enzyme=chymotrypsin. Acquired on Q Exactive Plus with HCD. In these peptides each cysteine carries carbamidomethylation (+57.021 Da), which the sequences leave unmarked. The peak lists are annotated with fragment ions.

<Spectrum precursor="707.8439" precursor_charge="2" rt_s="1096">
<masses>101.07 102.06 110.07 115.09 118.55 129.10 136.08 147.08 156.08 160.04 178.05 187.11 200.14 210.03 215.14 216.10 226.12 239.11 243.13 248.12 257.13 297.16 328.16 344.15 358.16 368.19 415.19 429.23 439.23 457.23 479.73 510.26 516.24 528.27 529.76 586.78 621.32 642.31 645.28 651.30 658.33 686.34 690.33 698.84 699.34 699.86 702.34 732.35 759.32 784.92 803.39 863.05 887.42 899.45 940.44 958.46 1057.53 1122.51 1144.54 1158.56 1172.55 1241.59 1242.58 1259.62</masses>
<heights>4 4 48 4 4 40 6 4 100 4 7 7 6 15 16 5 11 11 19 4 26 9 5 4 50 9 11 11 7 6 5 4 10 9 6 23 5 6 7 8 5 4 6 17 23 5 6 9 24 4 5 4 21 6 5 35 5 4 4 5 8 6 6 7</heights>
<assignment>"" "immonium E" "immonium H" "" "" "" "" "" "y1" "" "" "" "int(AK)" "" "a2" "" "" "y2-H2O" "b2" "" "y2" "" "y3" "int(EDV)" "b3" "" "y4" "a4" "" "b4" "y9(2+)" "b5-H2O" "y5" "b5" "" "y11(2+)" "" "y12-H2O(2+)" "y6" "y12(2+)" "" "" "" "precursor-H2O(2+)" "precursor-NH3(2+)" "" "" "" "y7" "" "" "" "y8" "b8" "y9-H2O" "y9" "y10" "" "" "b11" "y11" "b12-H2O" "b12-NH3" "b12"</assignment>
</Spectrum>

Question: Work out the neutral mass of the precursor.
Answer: Multiplying (m/z − 1.00728) by 2 gives a neutral mass of 1413.673 Da.

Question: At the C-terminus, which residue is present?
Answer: Histidine (H).

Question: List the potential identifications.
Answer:
1. LEDVAKNETSATH | 99%

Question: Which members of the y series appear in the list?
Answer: y1, y2, y3, y4, y5, y6, y7, y8, y9, y10, y11 and y12.

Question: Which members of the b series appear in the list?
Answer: b2, b3, b4, b5, b8, b11 and b12.